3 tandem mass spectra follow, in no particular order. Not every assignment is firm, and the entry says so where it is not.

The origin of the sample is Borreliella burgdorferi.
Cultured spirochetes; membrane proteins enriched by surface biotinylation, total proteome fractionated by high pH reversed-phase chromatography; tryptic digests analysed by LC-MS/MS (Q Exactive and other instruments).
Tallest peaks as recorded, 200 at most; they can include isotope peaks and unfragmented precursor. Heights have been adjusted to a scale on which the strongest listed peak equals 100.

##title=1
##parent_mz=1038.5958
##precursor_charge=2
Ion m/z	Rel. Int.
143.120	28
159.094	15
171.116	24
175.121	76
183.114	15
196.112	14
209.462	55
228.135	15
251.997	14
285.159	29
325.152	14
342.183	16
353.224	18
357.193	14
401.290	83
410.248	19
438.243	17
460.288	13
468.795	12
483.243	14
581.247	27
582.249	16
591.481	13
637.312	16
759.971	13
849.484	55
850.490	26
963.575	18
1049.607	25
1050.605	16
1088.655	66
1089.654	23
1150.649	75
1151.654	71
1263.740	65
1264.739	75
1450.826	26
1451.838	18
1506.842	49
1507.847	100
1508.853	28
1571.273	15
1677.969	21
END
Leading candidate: no reliable match

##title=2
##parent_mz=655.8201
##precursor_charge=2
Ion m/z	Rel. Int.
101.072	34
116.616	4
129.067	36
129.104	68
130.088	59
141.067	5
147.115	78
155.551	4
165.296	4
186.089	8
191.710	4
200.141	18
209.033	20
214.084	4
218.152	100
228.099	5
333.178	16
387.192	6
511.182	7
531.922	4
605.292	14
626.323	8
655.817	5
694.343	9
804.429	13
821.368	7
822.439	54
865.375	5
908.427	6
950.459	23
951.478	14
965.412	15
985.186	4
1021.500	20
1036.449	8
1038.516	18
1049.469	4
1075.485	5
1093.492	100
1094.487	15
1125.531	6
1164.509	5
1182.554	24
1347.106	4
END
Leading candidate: unassigned

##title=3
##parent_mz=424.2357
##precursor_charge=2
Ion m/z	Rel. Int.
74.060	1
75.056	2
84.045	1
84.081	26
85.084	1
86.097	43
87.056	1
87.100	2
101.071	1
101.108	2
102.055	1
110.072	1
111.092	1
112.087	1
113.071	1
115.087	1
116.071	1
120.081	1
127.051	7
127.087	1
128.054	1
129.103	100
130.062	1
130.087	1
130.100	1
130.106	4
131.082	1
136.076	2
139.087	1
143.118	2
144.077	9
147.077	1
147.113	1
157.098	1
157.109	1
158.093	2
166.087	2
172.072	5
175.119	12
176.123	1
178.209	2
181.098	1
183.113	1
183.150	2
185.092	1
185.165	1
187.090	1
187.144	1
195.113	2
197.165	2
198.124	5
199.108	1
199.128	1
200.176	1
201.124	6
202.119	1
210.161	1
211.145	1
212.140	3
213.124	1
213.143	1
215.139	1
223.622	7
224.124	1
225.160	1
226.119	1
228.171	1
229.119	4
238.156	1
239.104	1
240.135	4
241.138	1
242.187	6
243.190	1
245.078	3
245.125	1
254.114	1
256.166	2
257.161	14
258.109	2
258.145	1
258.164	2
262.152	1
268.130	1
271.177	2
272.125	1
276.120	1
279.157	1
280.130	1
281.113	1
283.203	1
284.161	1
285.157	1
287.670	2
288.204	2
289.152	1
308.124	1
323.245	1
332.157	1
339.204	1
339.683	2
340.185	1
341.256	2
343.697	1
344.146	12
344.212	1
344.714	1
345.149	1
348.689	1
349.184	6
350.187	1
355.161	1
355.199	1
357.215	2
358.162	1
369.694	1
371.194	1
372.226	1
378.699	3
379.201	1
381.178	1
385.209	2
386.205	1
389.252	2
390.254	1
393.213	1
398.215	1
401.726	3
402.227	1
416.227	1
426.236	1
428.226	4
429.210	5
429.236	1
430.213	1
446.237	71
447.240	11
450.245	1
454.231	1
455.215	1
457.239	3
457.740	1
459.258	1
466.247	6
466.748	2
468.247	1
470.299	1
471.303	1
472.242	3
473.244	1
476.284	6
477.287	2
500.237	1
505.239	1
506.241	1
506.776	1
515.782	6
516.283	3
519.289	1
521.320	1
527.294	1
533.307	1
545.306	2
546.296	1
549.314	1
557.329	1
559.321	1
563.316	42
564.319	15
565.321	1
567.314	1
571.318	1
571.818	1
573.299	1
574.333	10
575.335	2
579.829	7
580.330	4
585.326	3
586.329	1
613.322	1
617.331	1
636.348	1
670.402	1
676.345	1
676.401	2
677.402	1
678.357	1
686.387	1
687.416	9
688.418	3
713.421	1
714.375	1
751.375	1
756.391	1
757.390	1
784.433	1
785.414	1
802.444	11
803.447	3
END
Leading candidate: [+42.0106]-DLKPSSR at M+3
Assignment confidence: almost certain
Assignments: 84.081 immonium K-NH3; 85.084 immonium K-NH3 M+1; 86.097 immonium L/I; 87.100 immonium L/I M+1; 101.108 immonium K; 112.087 immonium R-NH3; 157.109 y1-H2O; 158.093 y1-NH3; 175.119 y1; 176.123 y1 M+1; 223.622 y4++; 224.124 y4++ M+1; 245.125 y2-NH3; 254.114 int. PSS-H2O; 262.152 y2; 272.125 int. PSS; 279.157 y5-NH3++; 287.670 y5++; 332.157 y3-NH3; 344.212 y6++; 344.714 y6++ M+1; 349.184 y3; 350.187 y3 M+1; 428.226 y4-H2O; 429.210 y4-NH3; 429.236 y4-H2O M+1; 430.213 y4-NH3 M+1; 446.237 y4; 447.240 y4 M+1; 574.333 y5; 575.335 y5 M+1; 687.416 y6; 688.418 y6 M+1